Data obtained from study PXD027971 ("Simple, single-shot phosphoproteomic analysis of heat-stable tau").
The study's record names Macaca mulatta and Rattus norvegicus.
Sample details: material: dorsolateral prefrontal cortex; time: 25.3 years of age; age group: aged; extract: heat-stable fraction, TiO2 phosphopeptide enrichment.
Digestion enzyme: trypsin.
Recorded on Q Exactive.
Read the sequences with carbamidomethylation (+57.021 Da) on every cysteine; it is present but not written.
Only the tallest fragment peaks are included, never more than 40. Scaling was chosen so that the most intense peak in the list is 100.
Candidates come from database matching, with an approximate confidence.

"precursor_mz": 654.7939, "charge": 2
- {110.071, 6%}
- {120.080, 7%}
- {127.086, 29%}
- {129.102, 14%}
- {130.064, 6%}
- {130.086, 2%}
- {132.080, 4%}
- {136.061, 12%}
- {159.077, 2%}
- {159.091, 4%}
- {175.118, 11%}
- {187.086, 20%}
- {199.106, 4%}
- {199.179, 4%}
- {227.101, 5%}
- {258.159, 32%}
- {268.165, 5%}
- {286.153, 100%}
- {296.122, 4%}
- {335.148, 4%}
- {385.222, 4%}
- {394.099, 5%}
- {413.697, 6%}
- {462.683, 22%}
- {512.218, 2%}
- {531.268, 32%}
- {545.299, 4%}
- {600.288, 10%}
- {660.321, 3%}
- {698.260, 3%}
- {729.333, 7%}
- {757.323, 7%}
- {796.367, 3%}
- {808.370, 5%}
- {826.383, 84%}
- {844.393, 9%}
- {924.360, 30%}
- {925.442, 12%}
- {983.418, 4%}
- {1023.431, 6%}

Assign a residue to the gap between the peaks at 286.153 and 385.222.
Measured gap 99.069 versus residue mass 99.068: a match to valine (V).

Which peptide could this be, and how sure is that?
VWVPES(ph)PVCR - near certain, 99%

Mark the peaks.
imm W at 159.09 | y1 at 175.12 | PE-CO internal at 199.11 | PE internal at 227.10 | a2 at 258.16 | b2 at 286.15 | y2 at 335.15 | b3 at 385.22 | PES(ph) internal at 394.10 | y7-H3PO4 2+ at 413.70 | y7 2+ at 462.68 | y8 2+ at 512.22 | y4 at 531.27 | y5-H3PO4 at 600.29 | y5 at 698.26 | y6-H3PO4 at 729.33 | y7-H3PO4 at 826.38 | y7 at 924.36 | y8 at 1023.43

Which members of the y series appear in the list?
y1, y2, y4, y5, y7 and y8.

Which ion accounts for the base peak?
The identity of the m/z 286.153 peak is b2: the first 2 residues (VW), charge 1+.